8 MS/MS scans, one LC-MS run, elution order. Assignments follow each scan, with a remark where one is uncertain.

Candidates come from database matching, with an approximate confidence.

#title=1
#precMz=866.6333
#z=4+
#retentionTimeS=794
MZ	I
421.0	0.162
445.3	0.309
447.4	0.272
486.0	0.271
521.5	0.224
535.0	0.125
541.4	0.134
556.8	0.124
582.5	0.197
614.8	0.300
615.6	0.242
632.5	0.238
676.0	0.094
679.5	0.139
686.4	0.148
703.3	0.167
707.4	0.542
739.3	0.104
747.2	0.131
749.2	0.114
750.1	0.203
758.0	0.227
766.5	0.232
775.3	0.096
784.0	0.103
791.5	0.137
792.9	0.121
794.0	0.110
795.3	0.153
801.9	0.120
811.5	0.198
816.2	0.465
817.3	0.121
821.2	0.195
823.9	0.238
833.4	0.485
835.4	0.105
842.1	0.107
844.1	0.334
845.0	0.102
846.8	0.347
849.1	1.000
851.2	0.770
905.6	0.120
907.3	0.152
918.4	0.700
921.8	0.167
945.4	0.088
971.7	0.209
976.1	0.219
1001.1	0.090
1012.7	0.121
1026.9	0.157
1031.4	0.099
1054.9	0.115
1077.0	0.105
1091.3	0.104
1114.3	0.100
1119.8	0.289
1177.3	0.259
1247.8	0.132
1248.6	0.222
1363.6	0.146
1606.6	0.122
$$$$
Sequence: (+229.16)-QAGEAHM(+15.99)AADGETNGSC(+57.02)EN(+0.98)SDASSHANAAK(+229.16)
Conf.: outside chance
Next best: (+229.16)-QAGEAHM(+15.99)AADGETN(+0.98)GSC(+57.02)ENSDASSHANAAK(+229.16) - outside chance
Peak assignments under the best match: y6^2 (421.0); y2 (447.4); b7^2 (486.0); b8^2 (521.5); y4 (632.5); b5 (686.4); y5 (703.3); b12^2 (707.4); b13^2 (758.0); y13^2 (766.5); y14^2 (846.8); y16^2 (918.4); y28^3 (1012.7); b18^2 (1031.4); y23^2 (1247.8)

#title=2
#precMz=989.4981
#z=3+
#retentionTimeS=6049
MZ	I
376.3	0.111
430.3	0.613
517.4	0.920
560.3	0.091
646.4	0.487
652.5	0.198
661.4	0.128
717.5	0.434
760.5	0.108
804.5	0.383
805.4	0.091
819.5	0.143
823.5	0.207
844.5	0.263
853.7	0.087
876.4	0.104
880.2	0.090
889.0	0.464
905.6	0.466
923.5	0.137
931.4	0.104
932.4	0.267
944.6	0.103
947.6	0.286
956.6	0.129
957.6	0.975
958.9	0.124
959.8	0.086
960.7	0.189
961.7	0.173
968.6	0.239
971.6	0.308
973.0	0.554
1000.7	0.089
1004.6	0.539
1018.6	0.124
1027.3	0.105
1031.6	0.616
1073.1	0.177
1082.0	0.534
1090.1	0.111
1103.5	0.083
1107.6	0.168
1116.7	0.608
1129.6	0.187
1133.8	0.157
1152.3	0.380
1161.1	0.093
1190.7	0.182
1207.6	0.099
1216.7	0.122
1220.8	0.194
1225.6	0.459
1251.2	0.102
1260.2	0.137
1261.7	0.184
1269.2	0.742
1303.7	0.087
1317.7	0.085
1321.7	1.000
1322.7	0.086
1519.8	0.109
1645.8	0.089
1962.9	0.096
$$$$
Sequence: (+229.16)-GTTATSAQAN(+0.98)STPTSVASVVTSAESPASR
Conf.: probable
Bond coverage: 20 of 28
From protein: Transcriptional repressor p66-alpha (GATAD2A, Q86YP4)
Peak assignments: y4 (430.3); y5 (517.4); b4 (560.3); y6 (646.4); b5 (661.4); y7 (717.5); b14^2 (760.5); y8 (804.5); y8 13C (805.4); b7 (819.5); y17^2 (823.5); b16-H2O^2 (844.5); b16^2 (853.7); b17-H2O^2 (880.2); b17^2 (889.0); y9 (905.6); b18-H2O^2 (923.5); b18^2 (932.4); b8 (947.6); b19-H2O^2 (973.0); b9-H2O (1000.7); y10 (1004.6); b9 (1018.6); b20^2 (1031.6); b21-H2O^2 (1073.1); b21^2 (1082.0); b22-H2O^2 or b10-NH3 (1116.7); b10 (1133.8); b23-H2O^2 (1152.3); b23^2 (1161.1); y12 (1190.7); b24-H2O^2 (1216.7); b11 (1220.8); b24^2 (1225.6); b25-H2O^2 (1260.2); y13 (1261.7); b25^2 (1269.2); b12-H2O (1303.7); b26^2 (1317.7); b12 (1321.7); b12 13C (1322.7); b14 (1519.8); y17 (1645.8)

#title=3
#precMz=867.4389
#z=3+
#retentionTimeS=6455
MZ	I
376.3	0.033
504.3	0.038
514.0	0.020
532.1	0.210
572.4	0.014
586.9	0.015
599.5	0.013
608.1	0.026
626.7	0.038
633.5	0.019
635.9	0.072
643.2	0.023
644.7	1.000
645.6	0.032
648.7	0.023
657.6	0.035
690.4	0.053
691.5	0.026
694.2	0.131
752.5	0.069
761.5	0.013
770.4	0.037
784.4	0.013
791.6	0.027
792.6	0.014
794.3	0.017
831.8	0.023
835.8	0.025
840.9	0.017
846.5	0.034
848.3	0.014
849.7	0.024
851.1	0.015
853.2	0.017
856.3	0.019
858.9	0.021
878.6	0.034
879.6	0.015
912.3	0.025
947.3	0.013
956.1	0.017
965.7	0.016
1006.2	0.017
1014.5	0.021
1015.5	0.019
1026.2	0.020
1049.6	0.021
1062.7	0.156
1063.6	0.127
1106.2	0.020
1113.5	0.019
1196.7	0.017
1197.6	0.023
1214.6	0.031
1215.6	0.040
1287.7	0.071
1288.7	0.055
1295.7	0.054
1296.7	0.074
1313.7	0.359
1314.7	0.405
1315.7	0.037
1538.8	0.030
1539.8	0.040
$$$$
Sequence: ENFC(+57.02)NIHVSLVPQPSSTGEQK(+229.16)
Conf.: secure
Bond coverage: 10 of 20
From protein: CTP synthase 1 (CTPS1, P17812)
Peak assignments: y1 (376.3); y2 (504.3); y8^2 (532.1); b10^2 (608.1); y10^2 (644.7); b11^2 (657.6); y4 (690.4); y4 13C (691.5); y11^2 (694.2); y5 (791.6); y5 13C (792.6); y6 (878.6); y6 13C (879.6); y15^2 (912.3); b8 (1014.5); y8 (1062.7); y8 13C (1063.6); b10-NH3 (1197.6); b10 (1214.6); y10 (1287.7); y10 13C (1288.7); b11-H2O (1295.7); b11-NH3 (1296.7); b11 (1313.7); b13 (1538.8)

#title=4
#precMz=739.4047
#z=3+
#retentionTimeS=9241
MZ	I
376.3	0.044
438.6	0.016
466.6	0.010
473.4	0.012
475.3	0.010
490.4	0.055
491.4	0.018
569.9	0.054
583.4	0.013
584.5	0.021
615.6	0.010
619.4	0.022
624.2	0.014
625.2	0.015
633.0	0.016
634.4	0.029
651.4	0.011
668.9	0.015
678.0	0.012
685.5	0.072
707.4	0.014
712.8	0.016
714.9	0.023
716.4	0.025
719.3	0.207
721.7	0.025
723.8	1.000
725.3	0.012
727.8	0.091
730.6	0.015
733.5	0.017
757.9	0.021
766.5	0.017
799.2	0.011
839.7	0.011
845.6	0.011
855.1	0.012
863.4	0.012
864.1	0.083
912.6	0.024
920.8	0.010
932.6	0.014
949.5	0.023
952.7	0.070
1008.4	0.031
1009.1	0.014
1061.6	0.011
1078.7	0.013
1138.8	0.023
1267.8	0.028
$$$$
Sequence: (+229.16)-IIQTPGLWESENQN(+0.98)K(+229.16)
Conf.: uncertain
Next best: (+229.16)-IIQTPGLWESENQ(+0.98)NK(+229.16) - uncertain
From protein: Ras-related protein Rab-18 (RAB18, Q9NP72)
Peak assignments under the best match: y1 (376.3); b8^2 (569.9); b3 (584.5); y3 (619.4); b9^2 (634.4); b4 (685.5); y4-NH3 (716.4); y6 (949.5); b7 (952.7); b8 (1138.8); b9 (1267.8)

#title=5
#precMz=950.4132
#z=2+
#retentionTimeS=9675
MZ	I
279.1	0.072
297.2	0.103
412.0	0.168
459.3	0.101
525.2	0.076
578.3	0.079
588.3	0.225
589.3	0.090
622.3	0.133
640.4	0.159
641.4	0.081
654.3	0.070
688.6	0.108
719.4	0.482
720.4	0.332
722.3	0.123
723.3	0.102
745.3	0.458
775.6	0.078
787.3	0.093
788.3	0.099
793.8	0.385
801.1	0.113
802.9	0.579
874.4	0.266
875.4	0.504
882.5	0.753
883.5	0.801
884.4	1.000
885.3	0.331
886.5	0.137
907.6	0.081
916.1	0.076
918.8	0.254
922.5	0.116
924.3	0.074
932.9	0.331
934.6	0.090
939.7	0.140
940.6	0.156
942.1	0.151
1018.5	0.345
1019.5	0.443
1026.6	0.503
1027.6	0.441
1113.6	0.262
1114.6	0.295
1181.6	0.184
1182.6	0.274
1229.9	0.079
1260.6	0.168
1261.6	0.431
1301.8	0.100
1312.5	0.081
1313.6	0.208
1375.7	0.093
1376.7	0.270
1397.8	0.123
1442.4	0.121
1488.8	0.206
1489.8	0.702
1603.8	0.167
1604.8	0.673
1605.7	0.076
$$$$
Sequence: (+229.16)-SAAEMYGSSFDLDYD
Conf.: secure
Bond coverage: 10 of 14
From protein: Isoform C1 of Heterogeneous nuclear ribonucleoproteins C1/C2 (HNRNPC, P07910-2)
Peak assignments: y2-H2O (279.1); y2 (297.2); y3 (412.0); b3 (459.3); y4 (525.2); b4 (588.3); b4 13C (589.3); y5-H2O (622.3); y5 (640.4); y5 13C (641.4); b5 (719.4); y6 (787.3); y7 (874.4); b6 (882.5); y9 (1018.5); b8 (1026.6); b9 (1113.6); y10 (1181.6); b10 (1260.6); y11 (1312.5); b11 (1375.7); b12 (1488.8); b13 (1603.8)

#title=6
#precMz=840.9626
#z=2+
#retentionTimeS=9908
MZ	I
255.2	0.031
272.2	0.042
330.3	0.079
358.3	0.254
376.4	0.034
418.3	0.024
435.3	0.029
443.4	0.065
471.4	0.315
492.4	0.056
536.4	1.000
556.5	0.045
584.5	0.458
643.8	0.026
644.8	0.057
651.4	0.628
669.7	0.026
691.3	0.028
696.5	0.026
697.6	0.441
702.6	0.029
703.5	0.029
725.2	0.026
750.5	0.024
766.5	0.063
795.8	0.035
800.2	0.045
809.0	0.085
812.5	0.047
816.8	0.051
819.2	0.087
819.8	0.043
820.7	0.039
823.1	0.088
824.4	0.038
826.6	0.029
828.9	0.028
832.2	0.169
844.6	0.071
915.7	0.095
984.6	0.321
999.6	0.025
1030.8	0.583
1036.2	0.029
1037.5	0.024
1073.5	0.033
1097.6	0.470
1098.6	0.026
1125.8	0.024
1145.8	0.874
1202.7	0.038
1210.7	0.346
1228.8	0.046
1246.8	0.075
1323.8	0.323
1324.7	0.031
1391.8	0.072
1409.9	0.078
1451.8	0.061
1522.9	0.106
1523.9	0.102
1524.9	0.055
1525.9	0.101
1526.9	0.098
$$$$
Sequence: (+229.16)-QLIIFADDTYPR
Conf.: secure
Bond coverage: 10 of 11
From protein: Splicing factor 3B subunit 3 (SF3B3, Q15393)
Peak assignments: y2-NH3 (255.2); y2 (272.2); a1 (330.3); b1 (358.3); y3-NH3 (418.3); y3 (435.3); a2 (443.4); b2 (471.4); y4 (536.4); a3 (556.5); b3 (584.5); y5 (651.4); a4 (669.7); b4 (697.6); y6 (766.5); a5 (816.8); b5-H2O (826.6); p-H2O^2 (832.2); b5 (844.6); b6 (915.7); y8 (984.6); b7 (1030.8); y9 (1097.6); y9 13C (1098.6); b8 (1145.8); y10 (1210.7); b9-H2O (1228.8); b9 (1246.8); y11 (1323.8); y11 13C (1324.7); b10-H2O (1391.8); b10 (1409.9)

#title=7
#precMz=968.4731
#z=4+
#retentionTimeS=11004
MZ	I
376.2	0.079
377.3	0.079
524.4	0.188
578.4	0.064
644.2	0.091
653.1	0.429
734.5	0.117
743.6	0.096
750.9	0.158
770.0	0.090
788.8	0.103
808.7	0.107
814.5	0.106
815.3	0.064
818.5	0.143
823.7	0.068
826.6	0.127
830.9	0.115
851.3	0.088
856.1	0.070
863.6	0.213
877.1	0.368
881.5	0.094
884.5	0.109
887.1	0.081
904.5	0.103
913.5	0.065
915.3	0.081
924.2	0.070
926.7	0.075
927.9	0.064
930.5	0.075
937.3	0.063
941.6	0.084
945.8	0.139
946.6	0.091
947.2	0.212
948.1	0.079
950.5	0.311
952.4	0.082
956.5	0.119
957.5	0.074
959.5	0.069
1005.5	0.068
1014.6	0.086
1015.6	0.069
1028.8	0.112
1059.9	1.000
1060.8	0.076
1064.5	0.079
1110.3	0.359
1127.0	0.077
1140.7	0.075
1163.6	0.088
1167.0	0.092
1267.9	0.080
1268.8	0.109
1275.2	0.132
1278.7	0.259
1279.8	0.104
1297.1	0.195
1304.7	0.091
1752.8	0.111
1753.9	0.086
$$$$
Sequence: (+229.16)-NLC(+57.02)SSLC(+57.02)VDPYLTPC(+57.02)VTC(+57.02)PVPTQSGQENSK(+229.16) with an M+1 precursor
Conf.: probable
Bond coverage: 13 of 29
From protein: TATA-binding protein-associated factor 172 (BTAF1, O14981)
Peak assignments: y1 (376.2); y10^2 (653.1); y12^2 (750.9); b11^2 (770.0); b12^2 (826.6); y13^2 (830.9); b13^2 (877.1); y14^2 (881.5); b6 (904.5); b15^2 (1005.5); y17^2 (1059.9); b7 (1064.5); y18^2 (1110.3); b8 (1163.6); y19^2 (1167.0); b9 (1278.7); b9 13C (1279.8); y10 (1304.7); b13 (1752.8); b13 13C (1753.9)

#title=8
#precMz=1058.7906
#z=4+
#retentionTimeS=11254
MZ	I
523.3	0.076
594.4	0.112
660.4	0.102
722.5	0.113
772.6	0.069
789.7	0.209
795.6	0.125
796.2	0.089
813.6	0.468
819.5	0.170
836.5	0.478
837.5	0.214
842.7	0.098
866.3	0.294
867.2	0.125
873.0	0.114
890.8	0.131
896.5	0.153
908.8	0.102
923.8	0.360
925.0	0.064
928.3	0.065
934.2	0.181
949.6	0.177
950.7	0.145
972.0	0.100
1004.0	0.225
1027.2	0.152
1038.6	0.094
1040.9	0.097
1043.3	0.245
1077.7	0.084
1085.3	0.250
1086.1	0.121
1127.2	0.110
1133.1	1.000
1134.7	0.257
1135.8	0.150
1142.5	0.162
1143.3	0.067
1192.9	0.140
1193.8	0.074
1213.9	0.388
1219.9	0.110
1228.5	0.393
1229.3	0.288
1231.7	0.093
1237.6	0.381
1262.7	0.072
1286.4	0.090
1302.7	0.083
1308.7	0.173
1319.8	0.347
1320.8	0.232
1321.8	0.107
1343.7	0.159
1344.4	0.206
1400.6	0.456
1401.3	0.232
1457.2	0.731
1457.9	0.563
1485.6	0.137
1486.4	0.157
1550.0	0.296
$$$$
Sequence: (+229.16)-VVPEN(+0.98)LGLQEGTHELC(+57.02)YNTAC(+57.02)ALIGQGQLNQAM(+15.99)K(+229.16)
Conf.: uncertain
Next best: (+229.16)-VVPENLGLQEGTHELC(+57.02)YNTAC(+57.02)ALIGQGQLNQAM(+15.99)K(+229.16) with an M+1 precursor - outside chance; (+229.16)-VVPENLGLQ(+0.98)EGTHELC(+57.02)YNTAC(+57.02)ALIGQGQLNQAM(+15.99)K(+229.16) - outside chance; (+229.16)-VVPENLGLQEGTHELC(+57.02)YN(+0.98)TAC(+57.02)ALIGQGQLNQAM(+15.99)K(+229.16) - outside chance
From protein: Signal recognition particle subunit SRP72 (SRP72, O76094)
Peak assignments under the best match: y2 (523.3); y3 (594.4); y10^2 (660.4); y4 (722.5); y5-NH3 (819.5); y5 (836.5); y5 13C (837.5); y6 (949.6); y7 (1077.7); y8 (1134.7); y8 13C (1135.8); b20-H2O^2 (1219.9); b20^2 (1228.5); y9 (1262.7); b21^2 (1308.7); y10 (1319.8); y10 13C (1320.8); b22^2 (1344.4); b23^2 (1400.6); b24^2 (1457.2); b26^2 (1550.0)

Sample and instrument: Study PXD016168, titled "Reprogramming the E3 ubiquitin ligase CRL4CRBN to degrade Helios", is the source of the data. The sample was prepared from Homo sapiens. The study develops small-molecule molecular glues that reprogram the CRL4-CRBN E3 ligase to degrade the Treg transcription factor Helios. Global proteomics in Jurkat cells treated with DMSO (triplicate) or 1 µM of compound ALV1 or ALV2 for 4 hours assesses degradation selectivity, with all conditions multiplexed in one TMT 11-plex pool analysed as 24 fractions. Recorded for this sample: run type: fraction series; strain: Jurkat; material: cells; health: T-cell acute lymphoblastic leukemia cell line; time: 4 hours; tmt channels: vehicle (DMSO) x3, ALV1 1 µM, ALV2 1 µM; fraction: 19. Cleavage enzyme: trypsin. Fragmentation: CID; instrument: Orbitrap Fusion Lumos. Fragment m/z values are accurate only to about 0.5.